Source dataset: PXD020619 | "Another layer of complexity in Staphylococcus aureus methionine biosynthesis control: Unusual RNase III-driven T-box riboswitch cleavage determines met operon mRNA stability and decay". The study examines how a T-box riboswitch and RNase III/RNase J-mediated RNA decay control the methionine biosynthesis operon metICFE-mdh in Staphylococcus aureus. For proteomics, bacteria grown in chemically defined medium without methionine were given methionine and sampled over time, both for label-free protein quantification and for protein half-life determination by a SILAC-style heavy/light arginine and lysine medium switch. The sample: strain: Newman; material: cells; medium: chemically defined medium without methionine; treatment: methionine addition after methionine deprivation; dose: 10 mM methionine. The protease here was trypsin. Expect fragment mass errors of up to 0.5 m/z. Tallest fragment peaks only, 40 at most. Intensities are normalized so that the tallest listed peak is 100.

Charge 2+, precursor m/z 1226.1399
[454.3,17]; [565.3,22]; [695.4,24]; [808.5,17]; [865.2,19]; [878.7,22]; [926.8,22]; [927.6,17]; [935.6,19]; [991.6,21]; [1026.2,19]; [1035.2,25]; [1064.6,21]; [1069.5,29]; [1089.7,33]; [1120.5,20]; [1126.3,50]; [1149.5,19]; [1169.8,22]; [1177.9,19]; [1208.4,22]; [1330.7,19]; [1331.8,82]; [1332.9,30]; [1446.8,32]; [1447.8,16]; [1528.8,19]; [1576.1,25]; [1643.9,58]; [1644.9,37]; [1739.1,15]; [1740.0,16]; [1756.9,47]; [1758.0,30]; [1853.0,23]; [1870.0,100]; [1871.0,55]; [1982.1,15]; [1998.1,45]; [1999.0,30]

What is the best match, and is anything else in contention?
  LSLGVENYEDIER[Label:13C(6)15N(4)]DIIQALDK[Label:13C(6)15N(2)], 99%

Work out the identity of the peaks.
454.3 (y4), 565.3 (y5-NH3), 695.4 (y6 or b7-H2O), 808.5 (y7), 935.6 (b16++), 991.6 (y16++), 1035.2 (b18++), 1069.5 (y18++), 1089.7 (y9), 1120.5 (b10), 1126.3 (y19++), 1149.5 (b20++), 1169.8 (y20++), 1331.8 (y11), 1332.9 (y11 isotope), 1446.8 (y12), 1447.8 (y12 isotope), 1528.8 (b13), 1576.1 (y13), 1643.9 (b14), 1644.9 (b14 isotope), 1739.1 (y14), 1740.0 (y14 isotope), 1756.9 (b15), 1758.0 (b15 isotope), 1853.0 (y15), 1870.0 (b16), 1871.0 (b16 isotope), 1982.1 (y16), 1998.1 (b17), 1999.0 (b17 isotope)

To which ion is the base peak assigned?
The annotation at m/z 1870.0 is b16, which stands for the first 16 residues (LSLGVENYEDIERDII), charge 1+.

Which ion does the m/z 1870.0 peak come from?
Peak m/z 1870.0 -> b16: the first 16 residues (LSLGVENYEDIERDII), charge 1+.

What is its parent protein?
homocysteine desulfhydrase (NWMN_0351, A0A0H3KEB2), residues 340 to 360.